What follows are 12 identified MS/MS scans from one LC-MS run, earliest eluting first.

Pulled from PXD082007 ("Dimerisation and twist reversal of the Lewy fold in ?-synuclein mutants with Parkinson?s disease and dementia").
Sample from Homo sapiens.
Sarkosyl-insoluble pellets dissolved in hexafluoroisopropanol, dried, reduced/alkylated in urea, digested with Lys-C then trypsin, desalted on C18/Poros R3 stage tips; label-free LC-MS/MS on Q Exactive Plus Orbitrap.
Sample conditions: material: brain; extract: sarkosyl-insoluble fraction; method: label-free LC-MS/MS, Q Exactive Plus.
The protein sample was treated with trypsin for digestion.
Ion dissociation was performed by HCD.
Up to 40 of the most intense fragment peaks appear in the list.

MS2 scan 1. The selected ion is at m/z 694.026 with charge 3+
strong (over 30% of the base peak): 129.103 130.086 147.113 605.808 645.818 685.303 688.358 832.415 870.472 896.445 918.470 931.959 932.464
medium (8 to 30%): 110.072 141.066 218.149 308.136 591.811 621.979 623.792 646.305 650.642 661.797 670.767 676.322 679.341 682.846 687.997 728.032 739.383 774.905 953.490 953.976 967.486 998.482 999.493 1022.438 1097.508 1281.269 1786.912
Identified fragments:
- 110.072: imm(H)
- 129.103: y(1)-H2O
- 130.086: y(1)-NH3
- 147.113: y(1)
- 218.149: y(2)
- 605.808: b(11)++
- 645.818: b(12)-NH3++
- 682.846: b(13)++
- 688.358: p-NH3+++
- 739.383: b(14)++
- 774.905: b(15)++
- 832.415: b(16)++
- 870.472: y(9)
- 896.445: b(17)++
- 931.959: b(18)++
- 932.464: b(18)++ iso1
- 967.486: b(19)++
Assignment: TRSSRHTQGAQPGLADQAAK
Certainty: 90%
Close rivals: nothing close

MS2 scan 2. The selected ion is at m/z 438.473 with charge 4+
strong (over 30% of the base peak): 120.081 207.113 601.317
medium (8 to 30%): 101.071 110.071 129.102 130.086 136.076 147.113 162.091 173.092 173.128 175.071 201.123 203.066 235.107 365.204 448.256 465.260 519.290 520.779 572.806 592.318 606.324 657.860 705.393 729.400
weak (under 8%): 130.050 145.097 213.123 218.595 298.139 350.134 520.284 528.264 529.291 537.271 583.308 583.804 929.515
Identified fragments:
- 101.071: imm(Q)
- 110.071: imm(H)
- 120.081: imm(F)
- 129.102: y(1)-H2O
- 130.086: y(1)-NH3
- 147.113: y(1)
- 173.128: int. SL-CO
- 175.071: int. DS-CO
- 201.123: int. SL
- 203.066: int. DS
- 207.113: a(2)
- 235.107: b(2)
- 350.134: b(3)
- 365.204: y(6)++
- 465.260: y(8)++
- 520.284: y(9)-H2O++
- 520.779: y(9)-NH3++
- 529.291: y(9)++
- 572.806: y(10)++
- 601.317: y(11)++
- 657.860: y(12)++
- 729.400: y(6)
- 929.515: y(8)
Assignment: SFDSLGSQSLHTRTSK
Certainty: 99%
Close rivals: nothing close

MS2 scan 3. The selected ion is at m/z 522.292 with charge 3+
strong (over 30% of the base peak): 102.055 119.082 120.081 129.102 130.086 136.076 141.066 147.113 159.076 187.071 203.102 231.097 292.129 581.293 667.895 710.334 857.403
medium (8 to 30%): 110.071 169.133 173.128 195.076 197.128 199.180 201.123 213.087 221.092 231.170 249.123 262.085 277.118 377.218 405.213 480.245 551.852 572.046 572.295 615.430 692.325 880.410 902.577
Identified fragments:
- 102.055: imm(E)
- 129.102: y(1)-H2O
- 130.086: y(1)-NH3
- 147.113: y(1)
- 203.102: a(2)
- 213.087: b(2)-H2O
- 231.097: b(2)
- 551.852: y(10)++
- 615.430: y(5)
- 667.895: y(12)++
- 902.577: y(8)
Assignment: TETMTVSSLAIRKK
Certainty: 90%
Close rivals: nothing close

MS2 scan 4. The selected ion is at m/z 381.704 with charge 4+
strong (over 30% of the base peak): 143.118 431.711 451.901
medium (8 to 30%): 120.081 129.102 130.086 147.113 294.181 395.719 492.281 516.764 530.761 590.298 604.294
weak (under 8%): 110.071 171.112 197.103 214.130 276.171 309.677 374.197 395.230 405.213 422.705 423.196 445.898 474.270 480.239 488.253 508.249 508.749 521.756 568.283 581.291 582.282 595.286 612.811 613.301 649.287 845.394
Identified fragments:
- 120.081: imm(F)
- 129.102: y(1)-H2O
- 130.086: y(1)-NH3
- 143.118: a(2)
- 147.113: y(1)
- 171.112: b(2)
- 214.130: int. GR
- 276.171: y(2)-H2O
- 294.181: y(2)
- 395.230: y(3)
- 451.901: y(11)+++
- 474.270: y(4)-H2O
- 492.281: y(4)
- 508.249: b(9)-NH3++
- 516.764: b(9)++
Assignment: GIGRFTREDPTFK
Certainty: 90%
Close rivals: nothing close

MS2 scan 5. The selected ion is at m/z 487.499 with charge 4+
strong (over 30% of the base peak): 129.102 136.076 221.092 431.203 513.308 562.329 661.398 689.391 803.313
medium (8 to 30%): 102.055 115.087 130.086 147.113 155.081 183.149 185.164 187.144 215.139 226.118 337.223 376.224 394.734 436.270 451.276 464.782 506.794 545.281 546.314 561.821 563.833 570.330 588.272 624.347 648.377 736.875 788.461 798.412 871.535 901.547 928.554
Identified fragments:
- 102.055: a(1)
- 129.102: y(1)-H2O
- 130.086: y(1)-NH3
- 136.076: imm(Y)
- 147.113: y(1)
- 376.224: y(10)+++
- 394.734: y(7)++
- 431.203: b(3)-H2O
- 451.276: y(8)++
- 506.794: y(9)-NH3++
- 563.833: y(10)++
- 689.391: y(6)
- 788.461: y(7)
- 803.313: b(6)-H2O
- 901.547: y(8)
Assignment: EYRPC(+57.02)DPQLVSERVAK
Certainty: 90%
Close rivals: nothing close

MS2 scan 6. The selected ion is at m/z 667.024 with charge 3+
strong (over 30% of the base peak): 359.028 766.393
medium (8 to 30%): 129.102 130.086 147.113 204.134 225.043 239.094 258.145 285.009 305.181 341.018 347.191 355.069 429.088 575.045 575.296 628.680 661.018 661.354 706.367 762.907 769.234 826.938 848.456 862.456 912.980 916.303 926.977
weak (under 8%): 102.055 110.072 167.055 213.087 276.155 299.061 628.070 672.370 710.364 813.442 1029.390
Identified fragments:
- 102.055: imm(E)
- 129.102: y(1)-H2O
- 130.086: y(1)-NH3
- 147.113: y(1)
- 258.145: y(2)-H2O
- 276.155: y(2)
- 347.191: y(3)
- 628.680: y(16)+++
- 661.018: p-H2O+++
- 661.354: p-H2O+++ iso1
- 706.367: b(12)++
- 762.907: b(13)++
- 826.938: b(14)++
- 862.456: b(15)++
- 926.977: b(16)++
Assignment: DRLIEVERNNATLQAEK
Certainty: 90%
Close rivals: nothing close

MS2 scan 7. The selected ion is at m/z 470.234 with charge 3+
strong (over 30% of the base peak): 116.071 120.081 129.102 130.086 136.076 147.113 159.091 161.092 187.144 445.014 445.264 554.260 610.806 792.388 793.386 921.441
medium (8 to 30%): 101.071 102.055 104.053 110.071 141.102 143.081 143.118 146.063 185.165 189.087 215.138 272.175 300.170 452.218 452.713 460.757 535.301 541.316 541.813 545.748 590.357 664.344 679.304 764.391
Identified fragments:
- 101.071: imm(Q)
- 102.055: imm(E)
- 104.053: imm(M)
- 116.071: y(2)-NH3++
- 129.102: y(1)-H2O
- 130.086: y(1)-NH3
- 147.113: y(1)
- 159.091: imm(W)
- 161.092: a(2)
- 187.144: int. TL-CO
- 189.087: b(2)
- 215.138: int. TL
- 272.175: int. LW-CO
- 300.170: int. LW
- 452.218: y(7)-H2O++
- 452.713: y(7)-NH3++
- 535.301: y(4)
- 545.748: y(8)-NH3++
- 554.260: y(8)++
- 610.806: y(9)++
- 664.344: y(5)
- 793.386: y(6)
- 921.441: y(7)
Assignment: STLWQEEMRTK
Certainty: 99%
Close rivals: nothing close

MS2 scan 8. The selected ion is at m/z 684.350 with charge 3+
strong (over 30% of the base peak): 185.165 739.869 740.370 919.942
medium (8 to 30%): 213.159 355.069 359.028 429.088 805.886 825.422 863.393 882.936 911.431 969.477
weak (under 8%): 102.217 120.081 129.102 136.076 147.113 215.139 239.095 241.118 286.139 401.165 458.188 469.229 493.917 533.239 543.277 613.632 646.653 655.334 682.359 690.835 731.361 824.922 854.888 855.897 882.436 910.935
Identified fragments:
- 129.102: y(1)-H2O
- 147.113: y(1)
- 185.165: a(2)
- 213.159: b(2)
- 613.632: y(15)+++
- 646.653: y(16)+++
- 731.361: y(12)-H2O++
- 740.370: y(12)++
- 805.886: y(13)++
- 854.888: y(14)-NH3++
- 863.393: y(14)++
- 910.935: y(15)-H2O++
- 911.431: y(15)-NH3++
- 919.942: y(15)++
- 969.477: y(16)++
Assignment: LVLDMDSSRTRWQQTSK
Certainty: 90%
Close rivals: nothing close

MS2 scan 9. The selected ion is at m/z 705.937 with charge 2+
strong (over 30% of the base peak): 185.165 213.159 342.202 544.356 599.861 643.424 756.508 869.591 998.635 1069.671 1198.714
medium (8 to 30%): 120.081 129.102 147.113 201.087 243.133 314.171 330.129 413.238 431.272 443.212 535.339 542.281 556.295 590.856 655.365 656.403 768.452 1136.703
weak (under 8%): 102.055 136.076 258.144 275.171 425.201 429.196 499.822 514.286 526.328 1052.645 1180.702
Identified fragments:
- 102.055: imm(E)
- 129.102: y(1)-H2O
- 147.113: y(1)
- 185.165: a(2)
- 201.087: int. EA
- 213.159: b(2)
- 243.133: int. LE
- 258.144: y(2)-NH3
- 275.171: y(2)
- 314.171: int. LEA
- 330.129: int. EAE
- 342.202: b(3)
- 413.238: b(4)
- 431.272: y(3)
- 443.212: int. LEAE
- 499.822: y(8)++
- 514.286: a(5)
- 535.339: y(9)++
- 542.281: b(5)
- 544.356: y(4)
- 590.856: y(10)-H2O++
- 599.861: y(10)++
- 643.424: y(5)
- 655.365: b(6)
- 656.403: y(11)++
- 756.508: y(6)
- 768.452: b(7)
- 869.591: y(7)
- 998.635: y(8)
- 1052.645: y(9)-NH3
- 1069.671: y(9)
- 1136.703: b(10)
- 1180.702: y(10)-H2O
- 1198.714: y(10)
Assignment: VLEAELLVLRQK
Certainty: 99%
Close rivals: nothing close

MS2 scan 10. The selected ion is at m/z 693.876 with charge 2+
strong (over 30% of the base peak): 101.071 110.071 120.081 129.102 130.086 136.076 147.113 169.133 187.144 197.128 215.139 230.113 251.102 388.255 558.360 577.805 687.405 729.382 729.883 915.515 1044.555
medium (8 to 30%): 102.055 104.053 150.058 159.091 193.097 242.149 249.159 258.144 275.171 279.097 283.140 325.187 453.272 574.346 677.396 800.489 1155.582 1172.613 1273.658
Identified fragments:
- 101.071: imm(Q)
- 102.055: imm(E)
- 129.102: y(1)-H2O
- 130.086: y(1)-NH3
- 147.113: y(1)
- 187.144: a(2)
- 197.128: b(2)-H2O
- 215.139: b(2)
- 230.113: int. TQ
- 242.149: int. LQ
- 258.144: y(2)-NH3
- 275.171: y(2)
- 325.187: b(3)-H2O
- 388.255: y(3)
- 558.360: y(5)
- 577.805: y(10)-H2O++
- 687.405: y(6)
- 800.489: y(7)
- 915.515: y(8)
- 1044.555: y(9)
- 1155.582: y(10)-NH3
- 1172.613: y(10)
- 1273.658: y(11)
Assignment: ITQEDIEGILQK
Certainty: 99%
Close rivals: nothing close

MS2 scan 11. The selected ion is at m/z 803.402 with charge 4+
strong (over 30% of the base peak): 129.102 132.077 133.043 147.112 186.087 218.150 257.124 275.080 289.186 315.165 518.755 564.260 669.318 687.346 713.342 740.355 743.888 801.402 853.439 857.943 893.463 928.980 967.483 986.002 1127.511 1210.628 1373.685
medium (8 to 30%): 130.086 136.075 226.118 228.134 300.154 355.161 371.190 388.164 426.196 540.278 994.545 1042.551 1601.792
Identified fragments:
- 129.102: y(1)-H2O
- 130.086: y(1)-NH3
- 133.043: imm(C(cam))
- 136.075: imm(Y)
- 147.112: y(1)
- 186.087: int. NA
- 218.150: y(2)
- 226.118: int. PQ
- 228.134: int. IN
- 257.124: int. NAA
- 275.080: int. NC(+57.02)
- 289.186: y(3)
- 300.154: int. AID
- 315.165: b(3)
- 355.161: int. PQE
- 371.190: int. AAID
- 388.164: int. INC(+57.02)
- 426.196: int. PQEA
- 540.278: b(5)
- 564.260: b(10)++
- 669.318: b(6)
- 687.346: y(12)++
- 713.342: b(13)++
- 740.355: b(7)
- 743.888: y(13)++
- 801.402: y(14)++
- 853.439: b(8)
- 857.943: y(15)++
- 893.463: y(16)++
- 928.980: y(17)++
- 967.483: b(9)
- 986.002: y(18)++
- 994.545: y(9)
- 1042.551: y(19)++
- 1127.511: b(10)
- 1210.628: y(11)
- 1373.685: y(12)
- 1601.792: y(14)
Assignment: KADPQEAINC(+57.02)LNAAIDIYTDMGRFTIAAK
Certainty: 99%
Close rivals: nothing close

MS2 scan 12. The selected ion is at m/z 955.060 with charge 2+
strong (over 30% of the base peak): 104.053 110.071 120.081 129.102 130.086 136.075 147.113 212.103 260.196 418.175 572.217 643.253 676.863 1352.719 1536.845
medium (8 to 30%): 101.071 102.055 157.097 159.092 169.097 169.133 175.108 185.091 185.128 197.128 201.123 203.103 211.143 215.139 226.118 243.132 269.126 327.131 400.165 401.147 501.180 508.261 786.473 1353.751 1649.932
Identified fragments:
- 101.071: imm(Q)
- 102.055: imm(E)
- 129.102: y(1)-H2O
- 130.086: y(1)-NH3
- 136.075: imm(Y)
- 147.113: y(1)
- 197.128: a(2)
- 260.196: y(2)
- 676.863: b(11)++
- 1352.719: b(11)
- 1536.845: b(13)
- 1649.932: b(14)
Assignment: (-17.03)-QLLPLERVYQEIAILK
Certainty: 90%
Close rivals: nothing close